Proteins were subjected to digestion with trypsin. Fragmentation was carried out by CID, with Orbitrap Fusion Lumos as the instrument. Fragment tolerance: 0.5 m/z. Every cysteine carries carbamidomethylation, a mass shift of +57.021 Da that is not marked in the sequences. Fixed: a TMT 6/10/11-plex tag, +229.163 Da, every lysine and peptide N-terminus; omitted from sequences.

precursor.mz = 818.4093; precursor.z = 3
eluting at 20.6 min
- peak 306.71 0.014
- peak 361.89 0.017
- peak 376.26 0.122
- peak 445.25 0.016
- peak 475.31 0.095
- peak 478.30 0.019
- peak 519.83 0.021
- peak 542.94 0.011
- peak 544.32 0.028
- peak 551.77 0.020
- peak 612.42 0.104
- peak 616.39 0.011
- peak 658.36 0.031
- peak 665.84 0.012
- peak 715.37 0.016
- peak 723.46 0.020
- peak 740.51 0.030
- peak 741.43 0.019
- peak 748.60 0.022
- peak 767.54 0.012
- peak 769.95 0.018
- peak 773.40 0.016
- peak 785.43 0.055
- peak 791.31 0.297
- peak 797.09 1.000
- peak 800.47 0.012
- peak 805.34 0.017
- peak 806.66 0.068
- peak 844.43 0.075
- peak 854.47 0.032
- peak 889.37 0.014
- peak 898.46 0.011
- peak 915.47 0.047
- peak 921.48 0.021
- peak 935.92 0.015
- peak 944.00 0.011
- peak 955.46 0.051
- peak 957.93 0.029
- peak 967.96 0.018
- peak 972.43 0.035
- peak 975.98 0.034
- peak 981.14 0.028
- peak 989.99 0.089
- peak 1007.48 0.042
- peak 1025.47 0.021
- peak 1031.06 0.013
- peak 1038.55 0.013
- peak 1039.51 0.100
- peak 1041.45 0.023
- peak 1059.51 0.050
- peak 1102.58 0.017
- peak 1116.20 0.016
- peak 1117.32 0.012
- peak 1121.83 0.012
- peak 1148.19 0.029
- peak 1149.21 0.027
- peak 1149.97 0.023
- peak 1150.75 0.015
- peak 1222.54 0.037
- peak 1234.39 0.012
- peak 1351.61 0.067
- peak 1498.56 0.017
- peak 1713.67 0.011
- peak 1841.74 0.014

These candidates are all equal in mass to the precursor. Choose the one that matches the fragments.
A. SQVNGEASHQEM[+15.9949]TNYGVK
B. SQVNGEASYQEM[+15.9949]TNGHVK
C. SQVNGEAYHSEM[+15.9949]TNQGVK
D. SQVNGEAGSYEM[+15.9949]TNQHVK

D, namely SQVNGEAGSYEM[+15.9949]TNQHVK. Count of matched b and y ions: 14 for A, 18 for B, 14 for C and 30 for D.

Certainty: 99%
Labelled peaks:
m/z 376.26: y_1
m/z 475.31: y_2
m/z 612.42: y_3
m/z 740.51: y_4
m/z 854.47: y_5
m/z 1102.58: y_7
m/z 551.77: y_7 2+
m/z 445.25: b_2
m/z 544.32: b_3
m/z 658.36: b_4
m/z 715.37: b_5
m/z 844.43: b_6
m/z 915.47: b_7
m/z 972.43: b_8
m/z 1059.51: b_9
m/z 1222.54: b_10
m/z 1351.61: b_11
m/z 921.48: b_15 2+
m/z 989.99: b_16 2+
m/z 1039.51: b_17 2+
m/z 723.46: y_4-NH3
m/z 797.09: y_12-NH3 2+
m/z 1041.45: b_9-H2O
m/z 791.31: b_13-H2O 2+
m/z 981.14: b_16-H2O 2+